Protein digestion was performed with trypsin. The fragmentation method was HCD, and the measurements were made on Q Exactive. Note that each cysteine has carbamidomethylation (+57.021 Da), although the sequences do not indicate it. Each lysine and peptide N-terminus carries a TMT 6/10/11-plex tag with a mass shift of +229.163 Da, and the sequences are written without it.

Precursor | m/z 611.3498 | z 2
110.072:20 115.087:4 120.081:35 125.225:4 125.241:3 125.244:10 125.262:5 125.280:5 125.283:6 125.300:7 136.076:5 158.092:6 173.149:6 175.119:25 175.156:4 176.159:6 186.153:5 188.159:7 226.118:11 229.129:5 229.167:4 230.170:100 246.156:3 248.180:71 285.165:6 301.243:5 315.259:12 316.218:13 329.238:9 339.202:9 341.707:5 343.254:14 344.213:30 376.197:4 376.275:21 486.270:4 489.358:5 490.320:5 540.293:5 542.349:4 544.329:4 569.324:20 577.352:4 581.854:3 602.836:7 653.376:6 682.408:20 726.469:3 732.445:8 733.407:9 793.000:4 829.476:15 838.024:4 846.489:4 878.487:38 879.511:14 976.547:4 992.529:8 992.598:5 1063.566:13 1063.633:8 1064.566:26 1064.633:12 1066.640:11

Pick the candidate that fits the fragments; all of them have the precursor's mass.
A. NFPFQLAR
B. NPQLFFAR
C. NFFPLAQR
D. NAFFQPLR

The answer is NPQLFFAR, option B. Looking at matched b and y ions, we get 5 for A, 10 for B, 3 for C and 3 for D.

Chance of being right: 99%
Marked peaks:
- 175.119: y1+
- 246.156: y2+
- 540.293: y4+
- 653.376: y5+
- 878.487: y7+
- 344.213: b1+
- 569.324: b3+
- 682.408: b4+
- 829.476: b5+
- 976.547: b6+
- 158.092: y1-NH3+
- 229.129: y2-NH3+
- 376.197: y3-NH3+
- 316.218: a1+
- 602.836: prec-NH3++
- 339.202: internal PQL
- 486.270: internal PQLF
- 120.081: imm. F
- 230.170: cleaved tag